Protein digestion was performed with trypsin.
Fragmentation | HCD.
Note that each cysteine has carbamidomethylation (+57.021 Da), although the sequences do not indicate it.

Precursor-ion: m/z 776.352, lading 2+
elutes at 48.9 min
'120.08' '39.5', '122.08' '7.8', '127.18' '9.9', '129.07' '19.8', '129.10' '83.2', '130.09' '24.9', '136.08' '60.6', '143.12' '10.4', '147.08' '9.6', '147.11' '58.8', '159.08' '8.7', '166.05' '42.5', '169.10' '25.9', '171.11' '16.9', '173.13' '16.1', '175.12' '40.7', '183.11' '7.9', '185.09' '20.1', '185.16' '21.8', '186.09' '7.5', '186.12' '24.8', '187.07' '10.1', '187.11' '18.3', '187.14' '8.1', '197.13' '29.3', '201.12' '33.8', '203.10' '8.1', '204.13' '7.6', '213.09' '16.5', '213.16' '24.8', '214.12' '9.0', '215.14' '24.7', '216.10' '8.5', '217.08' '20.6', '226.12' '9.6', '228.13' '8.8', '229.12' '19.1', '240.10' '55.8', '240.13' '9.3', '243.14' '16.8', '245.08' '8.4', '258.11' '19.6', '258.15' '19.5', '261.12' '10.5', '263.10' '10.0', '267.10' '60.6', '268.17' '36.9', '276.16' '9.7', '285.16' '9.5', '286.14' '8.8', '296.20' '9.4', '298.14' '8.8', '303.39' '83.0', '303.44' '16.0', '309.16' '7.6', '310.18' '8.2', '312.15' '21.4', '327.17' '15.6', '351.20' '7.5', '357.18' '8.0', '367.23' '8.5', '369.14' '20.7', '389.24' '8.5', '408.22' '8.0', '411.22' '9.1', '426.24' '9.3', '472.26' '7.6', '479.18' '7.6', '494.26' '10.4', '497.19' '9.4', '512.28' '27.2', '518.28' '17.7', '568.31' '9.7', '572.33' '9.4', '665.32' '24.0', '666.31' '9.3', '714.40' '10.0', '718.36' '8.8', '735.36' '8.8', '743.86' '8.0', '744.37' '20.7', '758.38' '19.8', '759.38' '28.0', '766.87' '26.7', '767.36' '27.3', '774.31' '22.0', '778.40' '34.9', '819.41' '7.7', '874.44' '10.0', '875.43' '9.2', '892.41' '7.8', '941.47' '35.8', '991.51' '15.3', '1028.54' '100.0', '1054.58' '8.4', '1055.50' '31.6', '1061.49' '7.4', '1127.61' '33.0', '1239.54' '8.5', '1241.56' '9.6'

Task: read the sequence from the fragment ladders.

Neutral precursor mass: 1550.689 Da, from m/z 776.352 at charge 2+.

The y ladder begins at 19.018 (water plus a proton) and is read from the C-terminus:
y1 147.11: +128.09 = K
y2 276.16: +129.05 = E
y3 389.24: +113.08 = L/I
y4 518.28: +129.04 = E
y5 665.32: +147.04 = M(+15.99)
y6 778.40: +113.08 = L/I
y7 941.47: +163.07 = Y
y8 1055.50: +114.03 = N
Step from the last y ion to MH+: 496.20 = an unresolved gap

Stepping through the b ions from the N-terminus, beginning from a proton (1.007):
b? 240.10: +239.09 = an unresolved gap
b? 369.14: +129.04 = E
b? 497.19: +128.05 = Q
b? 774.31: +277.12 = maybe N + Y; order not shown

Result: {239.09}EQNYLM[+15.9949]ELEK, incomplete where a mass is shown. L is written for L/I.

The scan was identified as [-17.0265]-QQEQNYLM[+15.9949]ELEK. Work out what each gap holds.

The gap of 239.09 is [-17.0265]-QQ, calculated 239.091.
The whole peptide comes to 1550.692 Da, against 1550.689 measured.

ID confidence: 99%
Matched peaks: y1-H2O at 129.10, y1-NH3 at 130.09, immonium Y at 136.08, y1 at 147.11, b2 at 240.10, y2-H2O at 258.15, y2 at 276.16, b3 at 369.14, y3 at 389.24, b4-H2O at 479.18, b4 at 497.19, y4 at 518.28, y5 at 665.32, y6-CH4SO at 714.40, b6 at 774.31, y6 at 778.40, y7 at 941.47, y8-CH4SO at 991.51, y8 at 1055.50